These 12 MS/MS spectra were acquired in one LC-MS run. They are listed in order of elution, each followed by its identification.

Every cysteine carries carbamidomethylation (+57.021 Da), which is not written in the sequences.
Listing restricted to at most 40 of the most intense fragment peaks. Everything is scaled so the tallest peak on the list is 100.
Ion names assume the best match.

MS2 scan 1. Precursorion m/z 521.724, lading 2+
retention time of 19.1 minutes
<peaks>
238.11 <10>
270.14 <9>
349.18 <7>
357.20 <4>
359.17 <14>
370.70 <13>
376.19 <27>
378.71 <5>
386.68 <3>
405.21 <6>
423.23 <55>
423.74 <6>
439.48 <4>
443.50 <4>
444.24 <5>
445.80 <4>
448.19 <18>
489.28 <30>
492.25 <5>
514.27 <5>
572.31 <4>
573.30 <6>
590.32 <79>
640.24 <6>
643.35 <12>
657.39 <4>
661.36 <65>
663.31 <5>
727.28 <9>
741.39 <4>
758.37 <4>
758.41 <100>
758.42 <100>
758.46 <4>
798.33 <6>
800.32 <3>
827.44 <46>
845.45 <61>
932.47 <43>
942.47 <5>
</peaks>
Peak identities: 640.24 is y5; 727.28 is y6; 798.33 is y7; 448.19 is y8^2
First choice: FPASMSCSR (90%)
Modifications: only the fixed ones | Organism: Caulobacter vibrioides | Precursor neutral mass: 1041.433 Da

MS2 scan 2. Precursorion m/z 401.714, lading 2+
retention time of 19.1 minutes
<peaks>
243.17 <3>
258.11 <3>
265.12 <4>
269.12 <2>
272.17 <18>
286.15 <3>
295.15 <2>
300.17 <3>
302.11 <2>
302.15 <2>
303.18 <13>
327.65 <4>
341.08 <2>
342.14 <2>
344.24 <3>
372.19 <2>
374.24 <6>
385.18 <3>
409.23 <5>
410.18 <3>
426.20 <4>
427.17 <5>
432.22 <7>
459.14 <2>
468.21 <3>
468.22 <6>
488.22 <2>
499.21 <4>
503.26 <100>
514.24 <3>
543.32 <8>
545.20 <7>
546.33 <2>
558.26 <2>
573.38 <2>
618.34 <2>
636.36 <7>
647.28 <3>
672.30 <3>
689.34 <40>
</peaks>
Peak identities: 303.18 is y3; 432.22 is y4; 503.26 is y5; 689.34 is y6; 300.17 is b2; 286.15 is y3-17; 272.17 is a2
First choice: LWAEGAR (95%)
Modifications: none | Organism: Caulobacter vibrioides | Precursor neutral mass: 801.413 Da

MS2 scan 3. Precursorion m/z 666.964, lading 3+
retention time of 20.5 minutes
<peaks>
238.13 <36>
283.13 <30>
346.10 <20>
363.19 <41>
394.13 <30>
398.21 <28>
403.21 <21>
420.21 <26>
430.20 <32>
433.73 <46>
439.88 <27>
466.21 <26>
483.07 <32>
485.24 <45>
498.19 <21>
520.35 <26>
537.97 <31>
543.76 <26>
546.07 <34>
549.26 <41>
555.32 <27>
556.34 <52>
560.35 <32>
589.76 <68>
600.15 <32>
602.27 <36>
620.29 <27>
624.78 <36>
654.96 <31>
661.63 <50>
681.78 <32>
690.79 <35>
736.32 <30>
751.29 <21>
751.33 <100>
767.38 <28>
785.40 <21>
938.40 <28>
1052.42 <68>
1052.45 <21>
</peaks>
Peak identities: 420.21 is y4; 549.26 is y5; 620.29 is y6; 751.33 is y7; 1052.42 is y10; 398.21 is b4; 485.24 is b5; 624.78 is b12^2; 602.27 is y6-18; 681.78 is b13-17^2
First choice: SGRPSPTTYDDAMAETGDK (90%)
Modifications: none | Organism: Caulobacter vibrioides | Precursor neutral mass: 1997.870 Da

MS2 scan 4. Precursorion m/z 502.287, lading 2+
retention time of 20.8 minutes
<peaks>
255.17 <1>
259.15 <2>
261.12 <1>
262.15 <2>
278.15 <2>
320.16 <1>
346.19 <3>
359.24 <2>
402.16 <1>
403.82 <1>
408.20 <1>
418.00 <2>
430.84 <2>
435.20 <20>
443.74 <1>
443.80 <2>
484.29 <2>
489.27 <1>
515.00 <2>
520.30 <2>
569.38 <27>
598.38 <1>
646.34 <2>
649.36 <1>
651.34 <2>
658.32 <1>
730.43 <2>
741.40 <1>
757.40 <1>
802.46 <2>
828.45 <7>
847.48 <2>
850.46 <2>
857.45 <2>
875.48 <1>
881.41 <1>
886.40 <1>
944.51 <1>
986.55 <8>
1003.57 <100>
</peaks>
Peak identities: 359.24 is y3; 569.38 is y5; 847.48 is y7; 435.20 is b3; 741.40 is b6-17; 1003.57 is parent
First choice: RYDPILAR (85%)
Modifications: none | Organism: Caulobacter vibrioides | Precursor neutral mass: 1002.559 Da

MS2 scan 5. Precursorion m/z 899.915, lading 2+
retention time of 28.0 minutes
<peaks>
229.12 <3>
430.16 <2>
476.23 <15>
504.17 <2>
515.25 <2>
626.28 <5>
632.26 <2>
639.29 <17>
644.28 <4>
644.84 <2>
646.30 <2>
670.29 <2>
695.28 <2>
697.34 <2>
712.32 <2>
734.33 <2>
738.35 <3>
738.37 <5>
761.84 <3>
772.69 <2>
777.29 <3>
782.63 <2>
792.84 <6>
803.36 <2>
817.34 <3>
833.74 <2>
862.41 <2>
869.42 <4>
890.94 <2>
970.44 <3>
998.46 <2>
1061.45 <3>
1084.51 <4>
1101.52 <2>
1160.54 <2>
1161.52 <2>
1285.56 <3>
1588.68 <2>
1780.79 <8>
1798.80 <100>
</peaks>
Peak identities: 476.23 is y4; 639.29 is y5; 738.35 is y6; 1084.51 is y9; 792.84 is y14^2; 515.25 is b5; 644.28 is b6; 1061.45 is b10; 1160.54 is b11; 626.28 is b6-18; 1798.80 is parent; 430.16 is int GQDE
First choice: TLGQDEASCVVYGM[Oxidation]PR (90%)
Modifications: oxidation on M14 | Organism: Caulobacter vibrioides | Precursor neutral mass: 1797.815 Da

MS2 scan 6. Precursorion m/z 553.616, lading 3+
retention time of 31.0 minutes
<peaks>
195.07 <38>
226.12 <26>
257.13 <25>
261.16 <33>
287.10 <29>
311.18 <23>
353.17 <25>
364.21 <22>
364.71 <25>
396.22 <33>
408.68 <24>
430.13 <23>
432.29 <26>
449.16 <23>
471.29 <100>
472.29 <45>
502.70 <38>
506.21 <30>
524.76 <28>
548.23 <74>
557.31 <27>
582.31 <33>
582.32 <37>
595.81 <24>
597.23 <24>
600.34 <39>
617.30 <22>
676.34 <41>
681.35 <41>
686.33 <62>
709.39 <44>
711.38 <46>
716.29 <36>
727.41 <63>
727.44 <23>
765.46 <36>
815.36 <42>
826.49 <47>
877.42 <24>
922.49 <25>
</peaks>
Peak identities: 261.16 is y2; 471.29 is y4; 727.41 is y6; 364.21 is y6^2; 826.49 is y7; 548.23 is b5; 582.32 is y5-17; 815.36 is b8-18
First choice: VEGFDPSTVQQPINK (90%)
Modifications: none | Organism: Caulobacter vibrioides | Precursor neutral mass: 1657.826 Da

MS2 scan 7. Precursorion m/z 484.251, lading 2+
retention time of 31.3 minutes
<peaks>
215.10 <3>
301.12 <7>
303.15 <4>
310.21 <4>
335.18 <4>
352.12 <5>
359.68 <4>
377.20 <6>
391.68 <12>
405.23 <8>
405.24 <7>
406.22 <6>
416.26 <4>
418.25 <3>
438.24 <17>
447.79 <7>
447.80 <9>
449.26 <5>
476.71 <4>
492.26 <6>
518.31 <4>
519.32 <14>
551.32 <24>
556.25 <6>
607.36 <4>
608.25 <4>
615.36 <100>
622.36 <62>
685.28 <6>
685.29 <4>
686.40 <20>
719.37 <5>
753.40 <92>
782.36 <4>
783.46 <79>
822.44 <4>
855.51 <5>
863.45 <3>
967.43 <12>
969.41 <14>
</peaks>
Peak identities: 438.24 is y4; 551.32 is y5; 622.36 is y6; 753.40 is y7; 377.20 is y7^2; 215.10 is b2
First choice: DVMALYGAK (99%)
Modifications: none | Organism: Caulobacter vibrioides | Precursor neutral mass: 966.487 Da
Probable co-eluting peptide: IAPAPIVMR, 2+, precursor 484.29. Ions: 405.23 is y3; 518.31 is y4; 615.36 is y5; 783.46 is y7

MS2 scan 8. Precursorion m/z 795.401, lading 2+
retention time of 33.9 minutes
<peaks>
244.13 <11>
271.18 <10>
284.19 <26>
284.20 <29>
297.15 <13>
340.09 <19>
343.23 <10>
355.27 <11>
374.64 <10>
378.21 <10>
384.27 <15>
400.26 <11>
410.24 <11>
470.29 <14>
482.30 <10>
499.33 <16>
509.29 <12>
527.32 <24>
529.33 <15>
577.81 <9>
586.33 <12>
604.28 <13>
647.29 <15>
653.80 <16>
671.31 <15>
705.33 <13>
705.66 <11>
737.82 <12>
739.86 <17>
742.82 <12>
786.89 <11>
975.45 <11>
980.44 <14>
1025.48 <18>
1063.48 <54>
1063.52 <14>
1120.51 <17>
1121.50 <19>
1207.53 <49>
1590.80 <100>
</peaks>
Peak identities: 1063.48 is y10; 1120.51 is y11; 1207.53 is y12; 604.28 is y12^2; 653.80 is y13^2; 284.20 is b3; 470.29 is b5; 527.32 is b6; 1025.48 is b11; 1121.50 is b13-18; 786.89 is parent-17^2; 244.13 is int VSG
First choice: IGLVSGPDNGDGGYIR (90%)
Modifications: none | Organism: Caulobacter vibrioides | Precursor neutral mass: 1588.787 Da

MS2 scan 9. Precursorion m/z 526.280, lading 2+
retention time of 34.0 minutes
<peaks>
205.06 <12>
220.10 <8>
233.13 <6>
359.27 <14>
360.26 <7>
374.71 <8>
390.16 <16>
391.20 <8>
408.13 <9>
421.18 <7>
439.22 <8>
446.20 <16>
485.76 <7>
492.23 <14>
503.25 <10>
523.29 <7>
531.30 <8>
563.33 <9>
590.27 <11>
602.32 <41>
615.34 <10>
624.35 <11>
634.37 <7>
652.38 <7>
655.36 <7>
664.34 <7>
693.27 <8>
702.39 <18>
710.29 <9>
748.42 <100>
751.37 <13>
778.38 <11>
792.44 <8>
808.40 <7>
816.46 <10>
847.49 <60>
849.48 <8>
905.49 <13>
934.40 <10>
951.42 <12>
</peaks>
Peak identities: 359.27 is y3; 748.42 is y6; 374.71 is y6^2; 847.49 is y7; 205.06 is b2; 390.16 is int PYE; 503.25 is int PYEI
First choice: GM[Oxidation]VPYEIVK (90%)
Modifications: oxidation on M2 | Organism: Caulobacter vibrioides | Precursor neutral mass: 1050.545 Da

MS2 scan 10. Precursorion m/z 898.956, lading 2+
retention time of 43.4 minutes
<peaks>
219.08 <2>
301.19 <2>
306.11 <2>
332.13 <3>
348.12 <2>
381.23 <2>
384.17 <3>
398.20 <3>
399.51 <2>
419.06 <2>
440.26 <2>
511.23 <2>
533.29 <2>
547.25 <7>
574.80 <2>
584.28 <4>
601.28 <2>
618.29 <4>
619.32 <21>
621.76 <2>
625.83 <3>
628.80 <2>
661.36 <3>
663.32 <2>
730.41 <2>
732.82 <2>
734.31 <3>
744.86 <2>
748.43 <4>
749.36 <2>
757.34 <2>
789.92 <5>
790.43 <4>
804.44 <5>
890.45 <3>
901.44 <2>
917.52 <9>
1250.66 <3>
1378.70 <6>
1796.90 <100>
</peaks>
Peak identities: 619.32 is y5; 804.44 is y7; 917.52 is y8; 1250.66 is y11; 625.83 is y11^2; 661.36 is y12^2; 1378.70 is y13; 789.92 is y15^2; 219.08 is b2; 306.11 is b3; 547.25 is b6; 618.29 is b7; 890.45 is parent-17^2; 1796.90 is parent
First choice: SMSLGAADFIGKPFEAR (99%)
Modifications: none | Organism: Caulobacter vibrioides | Precursor neutral mass: 1795.897 Da

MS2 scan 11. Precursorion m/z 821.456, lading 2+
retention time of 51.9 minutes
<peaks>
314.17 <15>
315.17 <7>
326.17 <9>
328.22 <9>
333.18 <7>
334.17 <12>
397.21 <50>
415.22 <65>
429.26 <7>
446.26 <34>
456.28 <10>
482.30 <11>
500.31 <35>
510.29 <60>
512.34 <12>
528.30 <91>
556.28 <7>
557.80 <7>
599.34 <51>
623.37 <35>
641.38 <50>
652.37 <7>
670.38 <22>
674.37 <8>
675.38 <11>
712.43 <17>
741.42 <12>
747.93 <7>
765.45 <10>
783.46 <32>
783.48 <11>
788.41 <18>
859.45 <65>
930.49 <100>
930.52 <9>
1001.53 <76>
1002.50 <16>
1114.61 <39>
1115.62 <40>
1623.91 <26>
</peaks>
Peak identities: 333.18 is y3; 446.26 is y4; 674.37 is y6; 788.41 is y7; 859.45 is y8; 930.49 is y9; 1001.53 is y10; 1114.61 is y11; 557.80 is y11^2; 314.17 is b3; 415.22 is b4; 528.30 is b5; 641.38 is b6; 712.43 is b7; 783.46 is b8; 315.17 is y3-18; 397.21 is b4-18; 510.29 is b5-18; 623.37 is b6-18; 765.45 is b8-18; 500.31 is a5; 328.22 is int TII; 1115.62 is y11 M+1
First choice: IAETIIAAANEVIEGK (99%)
Modifications: none | Organism: Caulobacter vibrioides | Precursor neutral mass: 1640.897 Da

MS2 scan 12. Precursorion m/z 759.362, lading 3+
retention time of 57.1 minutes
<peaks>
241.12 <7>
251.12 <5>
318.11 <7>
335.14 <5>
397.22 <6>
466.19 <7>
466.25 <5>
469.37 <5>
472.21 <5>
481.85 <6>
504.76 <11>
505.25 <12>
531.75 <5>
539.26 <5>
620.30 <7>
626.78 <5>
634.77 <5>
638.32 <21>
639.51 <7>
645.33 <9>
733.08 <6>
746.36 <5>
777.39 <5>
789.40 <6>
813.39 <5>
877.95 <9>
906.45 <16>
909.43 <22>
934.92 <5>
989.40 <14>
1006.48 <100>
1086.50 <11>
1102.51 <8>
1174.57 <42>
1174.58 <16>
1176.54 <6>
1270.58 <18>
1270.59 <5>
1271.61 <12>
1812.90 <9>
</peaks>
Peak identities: 909.43 is y7; 1006.48 is y8; 539.26 is y9^2; 1174.57 is y10; 877.95 is y16^2; 906.45 is y17^2; 318.11 is b3; 989.40 is b10; 1102.51 is b11; 1270.59 is b13; 620.30 is int PMLMF
First choice: GEMFGPGNAQLPAPPMLMFDR (90%)
Modifications: none | Organism: Caulobacter vibrioides | Precursor neutral mass: 2275.064 Da

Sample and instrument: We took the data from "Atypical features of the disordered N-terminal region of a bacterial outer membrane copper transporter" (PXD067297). The sample was sourced from Caulobacter vibrioides NA1000. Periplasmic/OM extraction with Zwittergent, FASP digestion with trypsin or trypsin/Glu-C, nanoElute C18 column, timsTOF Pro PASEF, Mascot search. The sample: strain: NA1000; medium: PYE. Cleavage enzyme: trypsin. Instrument: timsTOF Pro.